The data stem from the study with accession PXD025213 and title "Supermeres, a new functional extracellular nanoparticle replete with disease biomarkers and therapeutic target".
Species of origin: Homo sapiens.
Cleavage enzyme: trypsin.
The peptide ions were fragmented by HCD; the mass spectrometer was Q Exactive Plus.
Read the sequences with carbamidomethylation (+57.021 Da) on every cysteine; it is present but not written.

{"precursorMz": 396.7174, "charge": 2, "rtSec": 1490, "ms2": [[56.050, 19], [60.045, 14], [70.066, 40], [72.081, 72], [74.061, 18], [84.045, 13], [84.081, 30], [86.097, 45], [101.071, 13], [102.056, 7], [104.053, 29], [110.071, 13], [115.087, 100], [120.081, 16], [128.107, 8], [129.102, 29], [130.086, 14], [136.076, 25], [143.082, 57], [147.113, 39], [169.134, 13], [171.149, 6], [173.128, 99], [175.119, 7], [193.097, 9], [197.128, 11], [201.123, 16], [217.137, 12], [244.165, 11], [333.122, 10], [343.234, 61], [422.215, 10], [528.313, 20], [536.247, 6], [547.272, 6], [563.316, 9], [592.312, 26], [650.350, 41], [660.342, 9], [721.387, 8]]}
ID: AASGYPVK 99%
Formula: C36H57N9O11; Calculated monoisotopic mass: 791.4178 Da; Precursor error: +3.1 ppm; Bonds covered: 5 of 7; Taxon: Homo sapiens; Precursor neutral mass: 791.420 Da; Stretches of unproven order: G4-Y5, P6-V7
Peak annotations: 147.113 y1 | 343.234 y3 | 563.316 y5 | 650.350 y6 | 721.387 y7 | 143.082 b2 | 129.102 y1-H2O | 130.086 y1-NH3 | 115.087 a2 | 169.134 internal-PV-CO | 197.128 internal-PV | 60.045 imm S | 70.066 imm P | 72.081 imm V | 84.081 imm K-NH3 | 136.076 imm Y